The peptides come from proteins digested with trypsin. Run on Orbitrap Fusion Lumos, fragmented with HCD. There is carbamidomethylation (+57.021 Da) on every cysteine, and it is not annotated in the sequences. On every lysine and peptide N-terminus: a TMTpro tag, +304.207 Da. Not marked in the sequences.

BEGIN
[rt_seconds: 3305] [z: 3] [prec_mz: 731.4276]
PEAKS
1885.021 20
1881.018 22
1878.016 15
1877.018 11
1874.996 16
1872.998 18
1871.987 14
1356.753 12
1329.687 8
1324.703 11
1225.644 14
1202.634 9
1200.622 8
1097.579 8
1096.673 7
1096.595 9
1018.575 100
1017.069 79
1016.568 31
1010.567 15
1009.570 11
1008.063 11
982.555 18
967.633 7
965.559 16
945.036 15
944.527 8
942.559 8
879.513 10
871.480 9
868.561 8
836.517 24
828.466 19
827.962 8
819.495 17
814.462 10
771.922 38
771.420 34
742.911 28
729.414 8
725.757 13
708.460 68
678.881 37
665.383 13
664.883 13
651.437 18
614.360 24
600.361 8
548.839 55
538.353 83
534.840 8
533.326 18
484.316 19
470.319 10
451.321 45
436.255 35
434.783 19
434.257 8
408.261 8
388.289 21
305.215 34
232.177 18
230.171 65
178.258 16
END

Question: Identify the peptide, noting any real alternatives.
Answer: MKVEMEQGLSK (almost certain)

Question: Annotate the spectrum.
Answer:
m/z 451.321: y1
m/z 538.353: y2
m/z 651.437: y3
m/z 708.460: y4
m/z 836.517: y5
m/z 965.559: y6
m/z 1096.595: y7
m/z 1225.644: y8
m/z 1324.703: y9
m/z 436.255: b1
m/z 868.561: b2
m/z 434.783: b2^2+
m/z 967.633: b3
m/z 484.316: b3^2+
m/z 1096.673: b4
m/z 548.839: b4^2+
m/z 614.360: b5^2+
m/z 1356.753: b6
m/z 678.881: b6^2+
m/z 742.911: b7^2+
m/z 771.420: b8^2+
m/z 827.962: b9^2+
m/z 871.480: b10^2+
m/z 819.495: y5-NH3
m/z 408.261: a1
m/z 725.757: precursor-NH3^3+
m/z 305.215: cleaved tag
m/z 771.922: b8^2+ isotope

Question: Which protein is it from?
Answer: Hexokinase-2 (Hk2, O08528), residues 491 to 501.